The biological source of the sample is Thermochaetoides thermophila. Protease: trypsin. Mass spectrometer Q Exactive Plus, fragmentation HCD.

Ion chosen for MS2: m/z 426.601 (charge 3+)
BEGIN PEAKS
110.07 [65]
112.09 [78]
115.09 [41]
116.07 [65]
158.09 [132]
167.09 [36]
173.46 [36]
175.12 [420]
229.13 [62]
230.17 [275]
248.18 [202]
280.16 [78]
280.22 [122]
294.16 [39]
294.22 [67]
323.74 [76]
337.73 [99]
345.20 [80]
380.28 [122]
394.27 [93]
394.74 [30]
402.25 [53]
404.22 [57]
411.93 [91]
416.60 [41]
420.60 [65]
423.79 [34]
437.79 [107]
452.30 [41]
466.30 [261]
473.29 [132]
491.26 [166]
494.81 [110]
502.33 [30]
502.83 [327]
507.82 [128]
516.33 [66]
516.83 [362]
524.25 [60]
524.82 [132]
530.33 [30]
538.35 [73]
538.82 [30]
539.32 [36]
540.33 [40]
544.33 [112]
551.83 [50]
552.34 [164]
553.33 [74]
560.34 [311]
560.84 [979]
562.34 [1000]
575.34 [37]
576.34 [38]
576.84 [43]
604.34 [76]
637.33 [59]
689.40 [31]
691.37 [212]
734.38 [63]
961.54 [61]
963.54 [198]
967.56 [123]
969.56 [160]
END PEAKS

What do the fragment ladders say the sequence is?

In neutral form, the 3+ precursor at m/z 426.601 has a mass of 1276.781 Da.

y series read C-terminus first; origin at water plus a proton (19.018):
y1 175.12: +156.10 = R
y(n) 404.22: +229.10 = a gap that fits Q + T (order open)
y(n) 491.26: +87.04 = S
y(n) 604.34: +113.08 = L/I
y(n) 691.37: +87.03 = S
Between the last y ion and the whole peptide (MH+): 586.42 = K(+229.16) with the terminal +229.16

That gives (tmt)-K(tmt)SLS[gap 229.10]R; these steps do not settle the rest. I and L are not distinguished.

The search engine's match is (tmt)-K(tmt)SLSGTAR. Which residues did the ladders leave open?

Gap 229.10 -> GTA (229.106)
Total: 1276.787 Da calculated, 1276.781 Da from the precursor.

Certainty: very high, 99%
Ions assigned: 175.12 [y1], 404.22 [y4], 491.26 [y5], 604.34 [y6], 691.37 [y7], 294.22 [b1++], 337.73 [b2++], 394.27 [b3++], 437.79 [b4++], 466.30 [b5++], 516.83 [b6++], 552.34 [b7++], 158.09 [y1-NH3], 229.13 [y2-NH3], 294.16 [y6-NH3++], 507.82 [b6-H2O++], 420.60 [prec-H2O+++], 112.09 [Imm-R-NH3], 230.17 [intact tag]